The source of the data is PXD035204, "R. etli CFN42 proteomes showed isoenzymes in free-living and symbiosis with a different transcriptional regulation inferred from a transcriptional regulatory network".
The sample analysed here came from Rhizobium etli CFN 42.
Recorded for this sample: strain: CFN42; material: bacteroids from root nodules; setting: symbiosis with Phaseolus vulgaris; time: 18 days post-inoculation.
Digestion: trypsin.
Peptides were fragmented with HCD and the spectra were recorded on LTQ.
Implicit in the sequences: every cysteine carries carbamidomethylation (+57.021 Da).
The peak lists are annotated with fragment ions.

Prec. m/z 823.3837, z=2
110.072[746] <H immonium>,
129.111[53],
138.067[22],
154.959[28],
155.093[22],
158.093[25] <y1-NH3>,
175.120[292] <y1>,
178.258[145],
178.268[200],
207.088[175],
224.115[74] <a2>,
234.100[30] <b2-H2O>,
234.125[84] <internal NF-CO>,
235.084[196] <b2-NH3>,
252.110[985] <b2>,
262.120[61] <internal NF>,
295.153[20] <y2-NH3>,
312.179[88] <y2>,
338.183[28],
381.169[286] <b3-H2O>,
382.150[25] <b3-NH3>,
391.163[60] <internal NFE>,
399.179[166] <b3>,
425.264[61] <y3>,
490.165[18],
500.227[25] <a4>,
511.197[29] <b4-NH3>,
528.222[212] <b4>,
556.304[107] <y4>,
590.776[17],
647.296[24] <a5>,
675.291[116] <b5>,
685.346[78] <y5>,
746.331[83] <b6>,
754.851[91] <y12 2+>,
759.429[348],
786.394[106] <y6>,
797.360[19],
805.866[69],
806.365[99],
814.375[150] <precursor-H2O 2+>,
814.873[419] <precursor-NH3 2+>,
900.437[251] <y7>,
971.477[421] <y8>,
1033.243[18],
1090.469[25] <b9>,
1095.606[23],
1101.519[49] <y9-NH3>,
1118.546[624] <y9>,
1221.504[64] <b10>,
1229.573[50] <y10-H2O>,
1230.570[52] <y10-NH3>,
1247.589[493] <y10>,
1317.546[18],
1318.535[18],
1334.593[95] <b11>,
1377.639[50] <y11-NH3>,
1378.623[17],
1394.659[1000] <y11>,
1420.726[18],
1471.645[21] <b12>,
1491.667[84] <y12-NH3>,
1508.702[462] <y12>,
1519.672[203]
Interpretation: HNFEFANTEMLHR [confident]
Calculated monoisotopic mass: 1644.7467 Da
Matched intensity: 84%
Protein: Glycine--tRNA ligase alpha subunit (glyQ, Q2KBU4)
Position in protein: 215-227
Species: Rhizobium etli
Precursor neutral mass: 1644.753 Da
Residues whose order the peaks leave open: none